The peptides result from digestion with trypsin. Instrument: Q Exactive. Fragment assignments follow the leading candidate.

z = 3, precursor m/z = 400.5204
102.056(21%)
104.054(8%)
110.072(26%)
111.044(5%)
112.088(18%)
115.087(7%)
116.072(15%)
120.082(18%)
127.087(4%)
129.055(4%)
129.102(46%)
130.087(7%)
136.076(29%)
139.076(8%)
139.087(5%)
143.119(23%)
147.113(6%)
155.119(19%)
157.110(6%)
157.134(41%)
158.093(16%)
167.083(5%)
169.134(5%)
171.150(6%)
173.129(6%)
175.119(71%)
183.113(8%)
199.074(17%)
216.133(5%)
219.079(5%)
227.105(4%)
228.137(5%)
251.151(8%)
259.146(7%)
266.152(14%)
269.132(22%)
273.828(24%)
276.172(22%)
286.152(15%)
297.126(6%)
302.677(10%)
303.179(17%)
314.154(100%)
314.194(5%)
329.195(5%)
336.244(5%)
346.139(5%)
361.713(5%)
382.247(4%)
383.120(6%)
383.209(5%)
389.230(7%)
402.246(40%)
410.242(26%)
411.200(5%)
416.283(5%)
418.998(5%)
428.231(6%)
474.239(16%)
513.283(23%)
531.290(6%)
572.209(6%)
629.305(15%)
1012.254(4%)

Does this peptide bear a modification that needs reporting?
Yes, this peptide has phosphorylation on T3.

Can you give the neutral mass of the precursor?
Neutral mass = 3 × (m/z − 1.00728) = 1198.539 Da.

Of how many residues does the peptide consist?
Peptide length = 9 residues.

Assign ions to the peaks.
102.056: imm(E), 112.088: imm(R-NH3), 120.082: imm(F), 157.110: y1-H2O, 158.093: y1-NH3, 175.119: y1, 259.146: b2-NH3, 266.152: y4(2+), 276.172: b2, 286.152: y2-NH3, 303.179: y2, 402.246: y3, 474.239: b4-H3PO4, 513.283: y4-H2O, 531.290: y4, 572.209: b4

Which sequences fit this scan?
KFT[+79.9663]DPEVQR
Est. probability: 0.99

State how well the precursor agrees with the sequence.
Using the theoretical m/z of 400.5201, one obtains an error of +0.8 ppm.

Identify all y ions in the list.
y1, y2, y3 and y4.